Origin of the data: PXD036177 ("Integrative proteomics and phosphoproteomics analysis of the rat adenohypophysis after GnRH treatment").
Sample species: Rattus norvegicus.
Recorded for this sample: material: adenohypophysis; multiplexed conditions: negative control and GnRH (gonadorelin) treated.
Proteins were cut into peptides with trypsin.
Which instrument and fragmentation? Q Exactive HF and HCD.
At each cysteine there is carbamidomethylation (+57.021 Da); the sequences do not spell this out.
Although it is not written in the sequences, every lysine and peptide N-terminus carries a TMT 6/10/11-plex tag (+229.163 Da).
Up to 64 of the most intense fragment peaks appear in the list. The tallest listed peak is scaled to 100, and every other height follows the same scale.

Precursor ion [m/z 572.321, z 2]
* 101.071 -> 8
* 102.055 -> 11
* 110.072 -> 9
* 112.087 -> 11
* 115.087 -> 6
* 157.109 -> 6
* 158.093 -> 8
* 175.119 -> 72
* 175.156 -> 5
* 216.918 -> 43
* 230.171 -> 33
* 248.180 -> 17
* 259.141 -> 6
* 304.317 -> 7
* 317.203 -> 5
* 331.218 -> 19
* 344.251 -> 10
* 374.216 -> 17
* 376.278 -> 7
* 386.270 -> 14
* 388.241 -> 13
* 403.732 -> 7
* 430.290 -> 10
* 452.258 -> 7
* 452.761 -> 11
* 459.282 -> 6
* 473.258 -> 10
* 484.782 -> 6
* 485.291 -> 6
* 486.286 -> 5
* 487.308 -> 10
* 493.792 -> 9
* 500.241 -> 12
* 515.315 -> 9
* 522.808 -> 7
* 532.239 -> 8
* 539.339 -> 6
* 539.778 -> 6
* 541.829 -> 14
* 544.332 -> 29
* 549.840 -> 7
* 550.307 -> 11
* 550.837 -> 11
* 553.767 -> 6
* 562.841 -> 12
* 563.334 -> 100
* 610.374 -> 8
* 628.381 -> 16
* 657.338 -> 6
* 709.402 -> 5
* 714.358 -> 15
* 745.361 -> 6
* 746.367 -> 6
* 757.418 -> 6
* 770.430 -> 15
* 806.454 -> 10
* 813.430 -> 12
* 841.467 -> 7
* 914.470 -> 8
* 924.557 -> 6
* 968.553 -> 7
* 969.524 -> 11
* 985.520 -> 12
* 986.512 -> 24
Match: TVGPGEAQR, 0.99
PTMs: only the fixed ones
Bond coverage: 6 of 8
Observed mass: 1142.627 Da
Peaks accounted for: y1 175.119, y3 374.216, y6 657.338, y7 714.358, y8 813.430, b1 331.218, b2 430.290, b3 487.308, b6 770.430, b7 841.467, b8 969.524, y1-H2O 157.109, y1-NH3 158.093, imm Q 101.071, imm E 102.055, imm R-NH3 112.087, cleaved tag 230.171